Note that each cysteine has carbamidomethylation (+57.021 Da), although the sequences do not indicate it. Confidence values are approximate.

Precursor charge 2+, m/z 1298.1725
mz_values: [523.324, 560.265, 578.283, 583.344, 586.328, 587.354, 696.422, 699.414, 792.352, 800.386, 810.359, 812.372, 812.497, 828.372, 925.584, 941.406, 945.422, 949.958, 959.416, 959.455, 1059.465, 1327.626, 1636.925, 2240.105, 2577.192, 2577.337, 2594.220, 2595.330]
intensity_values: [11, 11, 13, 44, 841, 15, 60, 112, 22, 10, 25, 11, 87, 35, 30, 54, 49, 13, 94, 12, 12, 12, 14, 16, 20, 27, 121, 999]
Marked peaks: 586.328 (y6), 699.414 (y7), 812.497 (y8), 925.584 (y9), 1636.925 (y16), 578.283 (b5), 828.372 (b7), 959.416 (b8), 1327.626 (b12), 560.265 (b5-H2O), 810.359 (b7-H2O), 941.406 (b8-H2O), 800.386 (a7), 2595.330 (p)
Likeliest peptide: TEFLSSYMPATVDDIILIPGSLGR
Estimated confidence: 0.90
Alternatives: none found
Mods: none
Elemental formula: C117H187N27O37S
Calculated mass: 2594.3302 Da
Mass error: +0.1 ppm
Share of listed intensity explained: 84%
Cleavages seen: 8 of 23
From protein: Ectonucleotide pyrophosphatase/phosphodiesterase 2 (enpp2, A0A8C7RPN8)
Residues: 355-378
Order not fixed by the main ion series: T1-S5, S6-Y7, P9-V12, D13-I15, P19-R24

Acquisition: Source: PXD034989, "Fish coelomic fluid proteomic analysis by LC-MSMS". Proteins were digested with trypsin. Acquisition was done on timsTOF Pro.